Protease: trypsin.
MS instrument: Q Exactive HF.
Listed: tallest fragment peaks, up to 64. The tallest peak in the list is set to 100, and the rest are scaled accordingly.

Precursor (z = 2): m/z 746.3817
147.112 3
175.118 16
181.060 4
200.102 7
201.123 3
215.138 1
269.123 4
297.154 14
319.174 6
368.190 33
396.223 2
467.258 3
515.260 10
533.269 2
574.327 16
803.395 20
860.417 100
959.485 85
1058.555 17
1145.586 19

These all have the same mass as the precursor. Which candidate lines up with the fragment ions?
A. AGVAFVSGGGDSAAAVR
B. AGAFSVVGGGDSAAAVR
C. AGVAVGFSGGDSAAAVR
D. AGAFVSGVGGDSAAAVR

B, peptide AGAFSVVGGGDSAAAVR. Matched b and y ions per candidate: 4 for A, 9 for B, 3 for C and 7 for D.

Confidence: 99%
Peak identities:
175.12 → y1
200.10 → b3
515.26 → b6-H2O
533.27 → b6
574.33 → y6
803.40 → b10
860.42 → y10
959.49 → y11
1058.56 → y12
1145.59 → y13